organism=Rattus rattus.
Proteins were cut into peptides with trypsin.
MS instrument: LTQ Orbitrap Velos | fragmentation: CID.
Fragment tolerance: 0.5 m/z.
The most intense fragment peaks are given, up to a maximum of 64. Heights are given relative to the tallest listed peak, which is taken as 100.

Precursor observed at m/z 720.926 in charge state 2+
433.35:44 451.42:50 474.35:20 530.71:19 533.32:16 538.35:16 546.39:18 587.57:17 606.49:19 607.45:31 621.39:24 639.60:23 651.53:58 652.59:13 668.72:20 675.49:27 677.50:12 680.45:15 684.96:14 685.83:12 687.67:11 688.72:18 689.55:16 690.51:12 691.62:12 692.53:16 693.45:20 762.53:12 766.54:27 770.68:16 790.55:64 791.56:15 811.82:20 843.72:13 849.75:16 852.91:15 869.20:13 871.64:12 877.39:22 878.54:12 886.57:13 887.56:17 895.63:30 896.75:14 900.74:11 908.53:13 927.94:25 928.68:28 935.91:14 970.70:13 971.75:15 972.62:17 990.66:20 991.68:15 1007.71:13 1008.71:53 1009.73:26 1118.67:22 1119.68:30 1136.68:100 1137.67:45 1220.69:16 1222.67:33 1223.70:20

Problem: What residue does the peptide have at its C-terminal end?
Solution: K = lysine.

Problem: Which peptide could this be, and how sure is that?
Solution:
- (itraq8)-QLEDSLK(itraq8) (confidence 0.99)

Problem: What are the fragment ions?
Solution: [(433.35, "b1"), (451.42, "y1"), (546.39, "b2"), (651.53, "y3"), (652.59, "y3 M+1"), (675.49, "b3"), (766.54, "y4"), (790.55, "b4"), (791.56, "b4 M+1"), (895.63, "y5"), (896.75, "y5 M+1"), (972.62, "b6-18"), (990.66, "b6"), (1008.71, "y6"), (1009.73, "y6 M+1")]

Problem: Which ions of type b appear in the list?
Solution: b1, b2, b3, b4 and b6.

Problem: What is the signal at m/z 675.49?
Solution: m/z 675.49: b3, the first 3 residues (QLE), charge 1+.